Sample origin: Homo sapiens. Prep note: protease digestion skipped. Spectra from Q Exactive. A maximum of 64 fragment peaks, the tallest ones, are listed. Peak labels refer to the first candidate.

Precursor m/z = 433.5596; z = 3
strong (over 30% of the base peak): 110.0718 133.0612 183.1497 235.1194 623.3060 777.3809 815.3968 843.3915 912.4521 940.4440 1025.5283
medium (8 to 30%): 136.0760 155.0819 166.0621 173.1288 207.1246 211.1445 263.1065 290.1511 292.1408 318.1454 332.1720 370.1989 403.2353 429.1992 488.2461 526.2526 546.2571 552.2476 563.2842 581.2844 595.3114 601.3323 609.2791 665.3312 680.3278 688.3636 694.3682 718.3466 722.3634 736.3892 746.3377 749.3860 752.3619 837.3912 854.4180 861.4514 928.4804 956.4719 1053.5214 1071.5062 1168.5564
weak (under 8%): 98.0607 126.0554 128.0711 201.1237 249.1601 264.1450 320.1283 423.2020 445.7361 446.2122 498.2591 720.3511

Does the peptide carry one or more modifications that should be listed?
Negative.

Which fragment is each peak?
133.0612: y_1+ +N | 563.2842: y_5+ | 854.4180: y_8+ +PGH | 211.1445: b_2+ +LP | 736.3892: b_7+ | 445.7361: b_9++ +PG | 1053.5214: b_10+ +Y | 546.2571: y_5-NH3+ | 837.3912: y_8-NH3+ | 1071.5062: y_10-NH3+ | 1168.5564: y_11-NH3+ | 183.1497: a_2+ | 1025.5283: a_10+ | 292.1408: int. HPG | 318.1454: int. PGY | 332.1720: int. PPH | 429.1992: int. HPGH | 446.2122: int. PGHPG | 526.2526: int. PHPGH | 609.2791: int. PGHPGY | 623.3060: int. PPHPGH | 110.0718: immonium H | 136.0760: immonium Y

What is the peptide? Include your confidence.
LPPHPGHPGYIN, confident

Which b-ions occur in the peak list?
b2, b7, b9 and b10.

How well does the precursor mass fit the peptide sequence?
With a calculated m/z of 433.5595, the error comes to +0.2 ppm.